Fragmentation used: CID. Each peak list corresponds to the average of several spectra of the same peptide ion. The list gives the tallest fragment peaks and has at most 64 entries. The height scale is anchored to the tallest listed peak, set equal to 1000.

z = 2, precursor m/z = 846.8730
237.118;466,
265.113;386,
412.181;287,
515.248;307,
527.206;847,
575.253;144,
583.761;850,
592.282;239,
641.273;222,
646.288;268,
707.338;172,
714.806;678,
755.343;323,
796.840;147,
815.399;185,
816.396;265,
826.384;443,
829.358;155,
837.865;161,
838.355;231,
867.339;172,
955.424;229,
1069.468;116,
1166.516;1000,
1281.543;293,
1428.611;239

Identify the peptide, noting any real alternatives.
TYFDPNEAYQESTK, 0.99

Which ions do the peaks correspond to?
y10 (1166.516); y10++ (583.761); b4 (527.206); y12++ (714.806); a2 (237.118); y7 (826.384); b2 (265.113); y6 (755.343); y11 (1281.543); b3 (412.181); y12 (1428.611); y5 (592.282); p-NH3++ (838.355); y8 (955.424); y11++ (641.273); b7 (867.339); p-H2O++ (837.865); y5-NH3 (575.253); y9 (1069.468)

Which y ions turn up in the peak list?
y5, y6, y7, y8, y9, y10, y11 and y12.

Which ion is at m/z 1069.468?
It is y9 at m/z 1069.468: the last 9 residues (NEAYQESTK), charge 1+.

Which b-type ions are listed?
b2, b3, b4 and b7.

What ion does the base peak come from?
Ion y10 is the peak at m/z 1166.516: the last 10 residues (PNEAYQESTK), charge 1+.